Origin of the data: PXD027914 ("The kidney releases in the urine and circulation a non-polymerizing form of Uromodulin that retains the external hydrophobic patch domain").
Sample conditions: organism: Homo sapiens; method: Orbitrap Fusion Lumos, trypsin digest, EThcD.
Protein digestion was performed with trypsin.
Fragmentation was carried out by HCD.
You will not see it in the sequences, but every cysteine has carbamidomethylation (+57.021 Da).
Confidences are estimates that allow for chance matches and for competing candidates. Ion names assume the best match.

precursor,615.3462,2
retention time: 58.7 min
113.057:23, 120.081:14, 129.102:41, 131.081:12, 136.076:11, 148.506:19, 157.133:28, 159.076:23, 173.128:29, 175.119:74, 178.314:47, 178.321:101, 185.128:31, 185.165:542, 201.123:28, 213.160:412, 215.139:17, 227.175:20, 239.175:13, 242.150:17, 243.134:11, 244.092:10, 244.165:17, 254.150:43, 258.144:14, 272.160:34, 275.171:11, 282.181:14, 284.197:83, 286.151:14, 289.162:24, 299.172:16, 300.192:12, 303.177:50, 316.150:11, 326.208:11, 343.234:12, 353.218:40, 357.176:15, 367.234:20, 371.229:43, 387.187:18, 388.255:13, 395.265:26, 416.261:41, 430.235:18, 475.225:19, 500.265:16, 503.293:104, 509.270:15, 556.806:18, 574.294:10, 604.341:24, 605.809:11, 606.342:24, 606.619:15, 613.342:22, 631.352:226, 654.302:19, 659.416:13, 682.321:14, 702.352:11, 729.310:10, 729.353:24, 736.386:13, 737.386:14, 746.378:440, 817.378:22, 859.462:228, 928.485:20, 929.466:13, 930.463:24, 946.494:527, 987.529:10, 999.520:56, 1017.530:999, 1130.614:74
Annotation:
175.119 → y1+ +R
303.177 → y2+ +Q
416.261 → y3+ +L
503.293 → y4+ +S
631.352 → y5+ +Q
746.378 → y6+ +D
859.462 → y7+ +L
430.235 → y7++
946.494 → y8+ +S
1017.530 → y9+ +A
509.270 → y9++
1130.614 → y10+ +L
213.160 → b2+ +VL
284.197 → b3+ +A
371.229 → b4+ +S
286.151 → y2-NH3+
613.342 → y5-H2O+
729.353 → y6-NH3+
928.485 → y8-H2O+
929.466 → y8-NH3+
999.520 → y9-H2O+
500.265 → y9-H2O++
556.806 → y10-H2O++
353.218 → b4-H2O+
185.165 → a2+
343.234 → a4+
606.342 → precursor-H2O++
131.081 → int AS-CO
157.133 → int LA-CO
159.076 → int AS
173.128 → int SL-CO
185.128 → int LA
201.123 → int SL
242.150 → int LQ
244.092 → int DQ
254.150 → int LAS-H2O
272.160 → int LAS
316.150 → int SLD
357.176 → int LDQ
387.187 → int ASLD
Leading candidate: VLASLDQSLQR
Conf.: 99%
Modifications: none; Chemical formula: C52H92N16O18; Error: +0.2 ppm; Share of listed intensity explained: 86%; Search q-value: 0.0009; Neutral mass: 1228.678 Da; Peptide ends: one end was not made by the enzyme; Order taken from the database: none